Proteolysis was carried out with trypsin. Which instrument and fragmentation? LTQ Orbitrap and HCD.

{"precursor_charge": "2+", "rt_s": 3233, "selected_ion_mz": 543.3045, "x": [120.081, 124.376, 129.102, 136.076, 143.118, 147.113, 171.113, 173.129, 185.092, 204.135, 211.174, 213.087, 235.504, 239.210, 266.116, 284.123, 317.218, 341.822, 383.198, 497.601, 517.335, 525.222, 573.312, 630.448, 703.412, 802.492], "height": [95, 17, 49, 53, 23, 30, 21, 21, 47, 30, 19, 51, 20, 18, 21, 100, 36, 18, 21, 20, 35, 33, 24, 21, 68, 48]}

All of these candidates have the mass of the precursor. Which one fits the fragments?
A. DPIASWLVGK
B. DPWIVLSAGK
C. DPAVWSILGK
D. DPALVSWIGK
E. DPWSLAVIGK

DPAVWSILGK, option C. Matching the b and y ions to the spectrum gives 3 for A, 3 for B, 9 for C, 6 for D and 4 for E.

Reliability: 99%
Peak annotations: b3 (284.12), y6 (703.41), b2 (213.09), y1-18 (129.10), y7 (802.49), a2 (185.09), y3 (317.22), y5 (517.34), y2 (204.14), y1 (147.11), internal AV-28 (143.12), b3-18 (266.12), internal AV (171.11), b4 (383.20)